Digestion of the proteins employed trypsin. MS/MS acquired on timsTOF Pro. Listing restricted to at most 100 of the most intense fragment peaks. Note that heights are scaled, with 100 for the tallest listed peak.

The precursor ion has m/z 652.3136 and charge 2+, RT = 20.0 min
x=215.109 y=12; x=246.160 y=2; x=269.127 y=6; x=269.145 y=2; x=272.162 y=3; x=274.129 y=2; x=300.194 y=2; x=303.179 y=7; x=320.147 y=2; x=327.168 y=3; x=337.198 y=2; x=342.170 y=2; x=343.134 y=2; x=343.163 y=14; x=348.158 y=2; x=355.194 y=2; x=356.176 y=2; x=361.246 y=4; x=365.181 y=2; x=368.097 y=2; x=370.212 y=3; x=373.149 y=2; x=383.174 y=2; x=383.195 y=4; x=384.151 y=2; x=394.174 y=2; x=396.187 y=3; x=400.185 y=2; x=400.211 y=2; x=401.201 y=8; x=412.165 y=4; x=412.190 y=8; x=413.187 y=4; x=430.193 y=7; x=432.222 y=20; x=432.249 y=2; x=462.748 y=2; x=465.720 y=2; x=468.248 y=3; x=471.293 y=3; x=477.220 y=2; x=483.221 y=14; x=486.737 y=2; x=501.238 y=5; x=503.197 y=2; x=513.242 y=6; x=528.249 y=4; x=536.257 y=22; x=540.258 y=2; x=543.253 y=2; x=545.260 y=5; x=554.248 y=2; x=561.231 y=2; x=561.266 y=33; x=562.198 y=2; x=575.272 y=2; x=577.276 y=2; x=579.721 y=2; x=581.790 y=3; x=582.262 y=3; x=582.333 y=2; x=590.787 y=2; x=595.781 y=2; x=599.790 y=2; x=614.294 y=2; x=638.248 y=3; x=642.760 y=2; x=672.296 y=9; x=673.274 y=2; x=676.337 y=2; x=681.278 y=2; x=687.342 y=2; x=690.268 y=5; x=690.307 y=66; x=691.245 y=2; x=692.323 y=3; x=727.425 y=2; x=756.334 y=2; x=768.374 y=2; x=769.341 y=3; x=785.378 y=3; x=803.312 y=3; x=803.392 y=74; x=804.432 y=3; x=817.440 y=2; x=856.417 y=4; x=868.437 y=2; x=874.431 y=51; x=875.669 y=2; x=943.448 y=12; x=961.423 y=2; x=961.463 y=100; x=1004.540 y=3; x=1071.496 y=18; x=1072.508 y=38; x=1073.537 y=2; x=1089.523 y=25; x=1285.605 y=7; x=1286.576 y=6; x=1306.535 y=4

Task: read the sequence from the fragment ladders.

Precursor record: m/z 652.3136 | charge 2+ | neutral mass 1302.613 Da.

The y-ion series, read from the C-terminus, with a start of 19.018 (water plus a proton):
y2 303.179: +284.161 = a gap that could be Q + R
y3 432.222: +129.043 = E
y4 561.266: +129.044 = E
y5 690.307: +129.041 = E
y6 803.392: +113.085 = L/I
y7 874.431: +71.039 = A
y8 961.463: +87.032 = S
y9 1089.523: +128.060 = Q
Whole peptide (MH+) minus the last y ion: 214.10 = a gap that could be D + V

b ions in order from the N-terminus, measured from a proton (1.007):
b? 343.163: +342.156 = a gap, not read here
b? 430.193: +87.030 = S

Together the steps give [214.10]QSALEEE[284.161], with each open stretch written as its mass. Any L could be I.

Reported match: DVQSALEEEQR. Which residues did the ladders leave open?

DV weighs 214.095, for the gap of 214.10.
QR weighs 284.160, for the gap of 284.161.
Whole peptide: calculated 1302.605 Da, measured 1302.613.

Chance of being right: 0.99
Ions assigned: {"y8": 961.463, "y6": 803.392, "y5": 690.307, "y7": 874.431, "y4": 561.266, "y9": 1089.523, "y9-H2O++": 536.257, "y3": 432.222, "b5-H2O": 483.221, "b3": 343.163, "y8-H2O": 943.448, "y5-H2O": 672.296, "y2": 303.179, "b4": 430.193, "y9++": 545.260, "y7-H2O": 856.417, "y6-H2O": 785.378, "int(SAL)": 272.162, "y4-H2O": 543.253}